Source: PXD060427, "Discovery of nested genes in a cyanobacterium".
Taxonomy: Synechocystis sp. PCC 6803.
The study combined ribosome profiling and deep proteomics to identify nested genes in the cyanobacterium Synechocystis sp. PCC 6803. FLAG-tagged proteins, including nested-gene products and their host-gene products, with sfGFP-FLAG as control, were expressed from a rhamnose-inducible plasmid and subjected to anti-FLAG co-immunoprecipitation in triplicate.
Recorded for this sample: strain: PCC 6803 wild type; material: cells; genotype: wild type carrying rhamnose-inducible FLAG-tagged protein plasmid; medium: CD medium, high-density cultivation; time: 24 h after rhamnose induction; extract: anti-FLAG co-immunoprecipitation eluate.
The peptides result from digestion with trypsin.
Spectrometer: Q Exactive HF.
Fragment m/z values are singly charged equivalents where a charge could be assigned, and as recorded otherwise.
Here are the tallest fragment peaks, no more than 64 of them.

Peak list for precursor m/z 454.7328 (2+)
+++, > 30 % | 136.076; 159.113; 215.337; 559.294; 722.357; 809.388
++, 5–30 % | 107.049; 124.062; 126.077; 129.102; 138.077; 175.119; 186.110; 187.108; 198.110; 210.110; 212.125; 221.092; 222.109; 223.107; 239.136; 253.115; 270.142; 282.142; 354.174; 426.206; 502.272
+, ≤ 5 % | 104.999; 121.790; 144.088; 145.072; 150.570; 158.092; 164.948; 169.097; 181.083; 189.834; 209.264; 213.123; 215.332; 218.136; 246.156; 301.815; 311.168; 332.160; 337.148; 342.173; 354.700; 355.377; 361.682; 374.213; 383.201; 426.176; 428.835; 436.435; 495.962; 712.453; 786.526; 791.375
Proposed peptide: VSYGGAQAR
Est. probability: 0.99
Also possible: none found
Theoretical neutral mass: 907.4512 Da
Precursor error: -0.1 ppm
Protein's organism: Synechocystis sp.
Measured neutral mass: 907.451 Da
Stretches of unproven order: G5-A6
Assignments: y1 +R at 175.119, y2 +A at 246.156, y3 +Q at 374.213, y5 +GA at 502.272, y6 +G at 559.294, y7 +Y at 722.357, y7++ at 361.682, y8 +S at 809.388, b2 +VS at 187.108, y1-NH3 at 158.092, y8-H2O at 791.375, b2-H2O at 169.097, b3-H2O at 332.160, a2 at 159.113, int. YG at 221.092, imm. Y at 136.076